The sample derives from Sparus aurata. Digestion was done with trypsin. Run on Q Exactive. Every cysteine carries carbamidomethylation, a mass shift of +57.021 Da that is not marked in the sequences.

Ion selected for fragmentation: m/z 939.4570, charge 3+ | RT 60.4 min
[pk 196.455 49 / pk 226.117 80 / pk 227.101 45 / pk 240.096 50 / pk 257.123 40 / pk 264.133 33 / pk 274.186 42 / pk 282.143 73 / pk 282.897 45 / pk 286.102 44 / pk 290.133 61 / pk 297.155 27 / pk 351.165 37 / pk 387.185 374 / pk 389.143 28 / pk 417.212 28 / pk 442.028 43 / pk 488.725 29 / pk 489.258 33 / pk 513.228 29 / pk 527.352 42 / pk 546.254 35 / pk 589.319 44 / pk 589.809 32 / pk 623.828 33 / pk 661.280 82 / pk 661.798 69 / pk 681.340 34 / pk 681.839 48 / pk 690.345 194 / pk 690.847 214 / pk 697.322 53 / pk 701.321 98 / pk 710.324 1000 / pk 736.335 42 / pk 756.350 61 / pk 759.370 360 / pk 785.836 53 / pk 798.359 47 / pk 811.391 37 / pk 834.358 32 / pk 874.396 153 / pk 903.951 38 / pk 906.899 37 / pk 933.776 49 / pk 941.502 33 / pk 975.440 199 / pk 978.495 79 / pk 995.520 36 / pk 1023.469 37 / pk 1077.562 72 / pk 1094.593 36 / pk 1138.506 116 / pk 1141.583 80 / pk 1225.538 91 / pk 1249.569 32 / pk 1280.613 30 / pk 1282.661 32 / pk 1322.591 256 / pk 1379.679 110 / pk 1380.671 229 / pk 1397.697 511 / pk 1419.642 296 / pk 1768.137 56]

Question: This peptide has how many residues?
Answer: It contains 27 residues.

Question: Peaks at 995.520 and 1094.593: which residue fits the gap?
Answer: The gap equals 99.073 and corresponds to valine (V), which has a residue mass of 99.068.

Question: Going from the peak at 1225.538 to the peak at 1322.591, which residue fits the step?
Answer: Spacing 97.053 -> proline (P), residue mass 97.053.

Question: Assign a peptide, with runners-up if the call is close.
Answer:
1. QQAETRPLAVTSDPPSYTN(deam)GGGGQEVR (99%)

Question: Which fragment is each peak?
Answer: {"240.096": "b2-NH3", "257.123": "b2", "264.133": "internal PPS-H2O", "274.186": "y2", "282.143": "internal PPS", "489.258": "b9-H2O^2+", "546.254": "internal PPSYT", "589.319": "b11-H2O^2+", "589.809": "b11-NH3^2+", "661.280": "internal PPSYTN(deam)", "661.798": "y13^2+", "690.345": "b13-H2O^2+", "690.847": "b13-H2O^2+ 13C", "697.322": "b6-NH3", "701.321": "y14-H2O^2+", "710.324": "y14^2+", "759.370": "y8", "874.396": "y9", "933.776": "prec-NH3^3+", "975.440": "y10", "978.495": "b9-NH3", "995.520": "b9", "1077.562": "b10-NH3", "1094.593": "b10", "1138.506": "y11", "1225.538": "y12", "1280.613": "y25^2+", "1282.661": "b12", "1322.591": "y13", "1379.679": "b13-H2O", "1380.671": "b13-NH3", "1397.697": "b13", "1419.642": "y14"}

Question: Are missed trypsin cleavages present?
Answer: No site was missed.

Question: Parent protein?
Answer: Signal transducing adaptor molecule (SH3 domain and ITAM motif) 2 (STAM2, A0A671X2I0), residues 189 to 215.

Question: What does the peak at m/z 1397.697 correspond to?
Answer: The annotation at m/z 1397.697 is b13, which stands for the first 13 residues (QQAETRPLAVTSD), charge 1+.

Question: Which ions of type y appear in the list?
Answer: y2, y8, y9, y10, y11, y12, y13, y14 and y25.